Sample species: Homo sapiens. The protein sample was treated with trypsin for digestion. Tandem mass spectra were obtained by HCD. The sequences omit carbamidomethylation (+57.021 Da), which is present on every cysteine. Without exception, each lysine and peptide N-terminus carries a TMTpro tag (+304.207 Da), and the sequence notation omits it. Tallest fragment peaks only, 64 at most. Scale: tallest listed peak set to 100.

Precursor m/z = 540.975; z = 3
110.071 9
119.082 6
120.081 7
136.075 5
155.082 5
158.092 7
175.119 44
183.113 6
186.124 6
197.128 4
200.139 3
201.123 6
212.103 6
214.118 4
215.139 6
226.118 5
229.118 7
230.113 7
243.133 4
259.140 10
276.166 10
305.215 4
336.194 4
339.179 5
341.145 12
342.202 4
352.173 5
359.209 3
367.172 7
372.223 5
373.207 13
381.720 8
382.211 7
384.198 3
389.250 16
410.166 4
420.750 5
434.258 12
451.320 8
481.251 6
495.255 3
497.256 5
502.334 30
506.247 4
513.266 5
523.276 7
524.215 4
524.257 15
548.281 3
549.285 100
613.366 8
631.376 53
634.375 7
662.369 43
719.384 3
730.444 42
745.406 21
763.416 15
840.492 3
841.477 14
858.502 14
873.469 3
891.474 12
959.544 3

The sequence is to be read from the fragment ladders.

The precursor sits at m/z 540.975 with charge 3+, so the neutral mass is 1619.903 Da.

y series, reading in from the C-terminus, initial value water plus a proton (19.018):
y1 175.119: +156.101 = R
y2 276.166: +101.047 = T
y3 389.250: +113.084 = L/I
y4 502.334: +113.084 = L/I
y5 631.376: +129.042 = E
y6 730.444: +99.068 = V
y7 858.502: +128.058 = Q
y8 959.544: +101.042 = T
From the last y ion to the whole peptide (MH+): 661.37 = an unread stretch

b series from the N-terminal end, starting value H+ (1.007):
b1 434.258: +433.251 = E with the terminal +304.21
b2 549.285: +115.027 = D
b3 662.369: +113.084 = L/I
b4 763.416: +101.047 = T
b5 891.474: +128.058 = Q

Peptide: EDLTQVELLTR | calculated mass: 1619.905 Da. The masses do not tell L from I, so that choice is not read from the ladders.

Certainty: 99%
Peak identities: 175.119 [y1]; 276.166 [y2]; 389.250 [y3]; 502.334 [y4]; 631.376 [y5]; 730.444 [y6]; 858.502 [y7]; 959.544 [y8]; 434.258 [b1]; 549.285 [b2]; 662.369 [b3]; 763.416 [b4]; 891.474 [b5]; 158.092 [y1-NH3]; 259.140 [y2-NH3]; 372.223 [y3-NH3]; 186.124 [y3-H2O++]; 613.366 [y5-H2O]; 840.492 [y7-H2O]; 841.477 [y7-NH3]; 420.750 [y7-H2O++]; 745.406 [b4-H2O]; 873.469 [b5-H2O]; 634.375 [a3]; 197.128 [int LT-H2O]; 201.123 [int DL-CO]; 212.103 [int TQ-H2O]; 215.139 [int LT]; 229.118 [int DL]; 230.113 [int TQ]; 243.133 [int EL]; 342.202 [int VEL]; 305.215 [whole tag]